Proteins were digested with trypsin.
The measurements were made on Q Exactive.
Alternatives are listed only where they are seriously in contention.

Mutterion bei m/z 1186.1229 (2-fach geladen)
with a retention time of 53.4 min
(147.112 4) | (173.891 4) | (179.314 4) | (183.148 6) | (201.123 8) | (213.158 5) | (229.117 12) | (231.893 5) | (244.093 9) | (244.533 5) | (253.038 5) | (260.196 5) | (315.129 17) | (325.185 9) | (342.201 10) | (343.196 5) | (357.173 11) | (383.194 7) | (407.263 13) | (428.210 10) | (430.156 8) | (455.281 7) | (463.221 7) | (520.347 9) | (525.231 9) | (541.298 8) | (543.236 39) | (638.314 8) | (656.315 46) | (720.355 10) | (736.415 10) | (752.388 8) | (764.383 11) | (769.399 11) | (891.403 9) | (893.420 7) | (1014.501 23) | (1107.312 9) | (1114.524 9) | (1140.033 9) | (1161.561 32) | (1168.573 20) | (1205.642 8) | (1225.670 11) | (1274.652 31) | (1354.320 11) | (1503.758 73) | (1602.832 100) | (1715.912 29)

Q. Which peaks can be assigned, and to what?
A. 147.112 -> y1+; 260.196 -> y2+; 407.263 -> y3+; 520.347 -> y4+; 736.415 -> y6+; 1014.501 -> y8+; 1161.561 -> y9+; 1274.652 -> y10+; 1503.758 -> y12+; 752.388 -> y12++; 1602.832 -> y13+; 1715.912 -> y14+; 229.117 -> b2+; 357.173 -> b4+; 428.210 -> b5+; 543.236 -> b6+; 656.315 -> b7+; 769.399 -> b8+; 525.231 -> b6-H2O+; 638.314 -> b7-H2O+; 201.123 -> a2+; 213.158 -> int(IV); 244.093 -> int(DAG); 315.129 -> int(DAGA); 325.185 -> int(TQL-H2O); 342.201 -> int(DLI); 343.196 -> int(TQL)

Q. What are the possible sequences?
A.
1. IDAGADLIVTQLFYDTDIFLK - 0.99

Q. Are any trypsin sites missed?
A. It has none.

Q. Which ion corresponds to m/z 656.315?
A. For m/z 656.315, the assignment is b7+: the first 7 residues (IDAGADL), charge 1+.

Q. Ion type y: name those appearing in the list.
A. y1, y2, y3, y4, y6, y8, y9, y10, y12, y13 and y14.